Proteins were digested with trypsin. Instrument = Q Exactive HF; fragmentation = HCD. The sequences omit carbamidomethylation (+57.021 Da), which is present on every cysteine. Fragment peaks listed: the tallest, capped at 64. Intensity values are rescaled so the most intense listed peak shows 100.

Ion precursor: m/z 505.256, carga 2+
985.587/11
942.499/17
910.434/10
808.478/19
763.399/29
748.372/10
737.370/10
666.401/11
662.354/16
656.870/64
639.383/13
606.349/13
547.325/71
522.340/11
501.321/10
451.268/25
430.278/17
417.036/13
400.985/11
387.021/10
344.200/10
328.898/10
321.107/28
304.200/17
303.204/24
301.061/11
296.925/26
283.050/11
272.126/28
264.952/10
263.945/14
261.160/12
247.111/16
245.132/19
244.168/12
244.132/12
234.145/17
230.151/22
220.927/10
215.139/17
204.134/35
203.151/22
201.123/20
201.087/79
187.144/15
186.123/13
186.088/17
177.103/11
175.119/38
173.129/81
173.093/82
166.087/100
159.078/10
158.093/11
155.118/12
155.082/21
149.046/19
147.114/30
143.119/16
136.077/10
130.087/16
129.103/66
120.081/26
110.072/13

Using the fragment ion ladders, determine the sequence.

Given a precursor m/z of 505.256 and a charge of 2+, the neutral mass equals 1008.497 Da.

The y series goes from the C-terminus, and its starting value is water plus a proton (19.018):
y1 147.114: +128.096 = K
y2 204.134: +57.020 = G
y3 303.204: +99.070 = V
y5 547.325: +244.121 = tentatively F + P, or L/I + M, order unknown
y6 662.354: +115.029 = D
y7 763.399: +101.045 = T
y8 910.434: +147.035 = M(+15.99)
From the end of the y ladder to the whole peptide (MH+): 99.07 = V

Sequence with mass gaps: VM(ox)TD[244.121]VGK.

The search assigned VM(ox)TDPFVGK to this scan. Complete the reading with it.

PF accounts for the 244.121 gap (calc. 244.121).
The whole peptide comes to 1008.495 Da, against 1008.497 measured.

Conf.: almost certain
Interpreted peaks:
y5: 547.325
y1-H2O: 129.103
y2: 204.134
y1: 147.114
y7: 763.399
F immonium: 120.081
y3: 303.204
y6: 662.354
y1-NH3: 130.087
b2: 247.111
y2-H2O: 186.123
y8: 910.434